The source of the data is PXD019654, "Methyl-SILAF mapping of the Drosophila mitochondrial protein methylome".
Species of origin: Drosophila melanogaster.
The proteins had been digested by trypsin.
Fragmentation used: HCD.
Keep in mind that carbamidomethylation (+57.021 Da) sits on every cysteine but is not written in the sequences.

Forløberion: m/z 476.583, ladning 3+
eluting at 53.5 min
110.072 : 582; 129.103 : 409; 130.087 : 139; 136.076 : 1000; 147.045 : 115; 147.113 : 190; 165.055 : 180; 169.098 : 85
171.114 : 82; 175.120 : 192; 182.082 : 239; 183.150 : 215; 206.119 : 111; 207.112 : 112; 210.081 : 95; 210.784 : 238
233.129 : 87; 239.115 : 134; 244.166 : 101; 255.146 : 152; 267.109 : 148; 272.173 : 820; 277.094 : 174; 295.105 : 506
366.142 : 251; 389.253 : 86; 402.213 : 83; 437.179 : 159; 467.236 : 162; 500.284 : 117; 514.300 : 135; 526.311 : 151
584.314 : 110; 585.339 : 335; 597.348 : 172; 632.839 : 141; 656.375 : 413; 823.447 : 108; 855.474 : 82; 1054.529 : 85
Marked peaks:
147.113 → y(1)
389.253 → y(3)
526.311 → y(4)
597.348 → y(5)
1054.529 → y(9)
584.314 → y(10)++
632.839 → y(11)++
129.103 → y(1)-H2O
130.087 → y(1)-NH3
255.146 → y(4)-NH3++
233.129 → a(2)
110.072 → imm H
136.076 → imm Y
Ranked matches:
#1 YPLDENVAHNKK: 99%
Modifications: none | Elemental formula: C63H98N18O20 | Calculated monoisotopic mass: 1426.7205 Da | Observed mass: 1426.727 Da